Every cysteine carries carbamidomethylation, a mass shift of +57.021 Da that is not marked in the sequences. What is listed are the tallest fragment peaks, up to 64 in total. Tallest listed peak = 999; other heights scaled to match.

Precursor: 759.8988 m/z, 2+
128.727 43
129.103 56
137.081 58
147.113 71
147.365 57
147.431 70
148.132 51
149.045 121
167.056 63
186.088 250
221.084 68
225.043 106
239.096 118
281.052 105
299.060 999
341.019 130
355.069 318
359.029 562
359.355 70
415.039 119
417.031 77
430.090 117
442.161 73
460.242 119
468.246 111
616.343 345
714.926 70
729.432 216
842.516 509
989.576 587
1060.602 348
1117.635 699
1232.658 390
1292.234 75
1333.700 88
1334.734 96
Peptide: ANTDGAFLIRPSEK
Probability correct: 99%
Mods: none
Matched intensity: 51%
Cleavages seen: 10 of 13
Protein: 1-phosphatidylinositol 4,5-bisphosphate phosphodiesterase gamma (LOC113505041, A0A7E5WSW5)
Position in protein: 675-688
Taxon: Trichoplusia ni
Fragment matches:
147.113 y1
460.242 y4
616.343 y5
729.432 y6
842.516 y7
989.576 y8
1060.602 y9
1117.635 y10
1232.658 y11
1333.700 y12
186.088 b2
129.103 y1-H2O
442.161 b5-NH3

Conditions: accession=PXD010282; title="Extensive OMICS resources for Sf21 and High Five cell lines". Organisms in this study: Spodoptera frugiperda and Trichoplusia ni. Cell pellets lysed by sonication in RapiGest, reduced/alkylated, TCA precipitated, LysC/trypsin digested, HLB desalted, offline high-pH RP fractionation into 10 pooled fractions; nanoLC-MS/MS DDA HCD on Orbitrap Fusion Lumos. The sample: strain: High Five; material: cells; extract: tryptic peptides, high pH reversed-phase prefractionated; method: MaxQuant Andromeda peak list, HCD FTMS. Proteins were cut into peptides with trypsin. Multiply charged fragments may be listed at their singly charged m/z, since the data were charge-deconvoluted.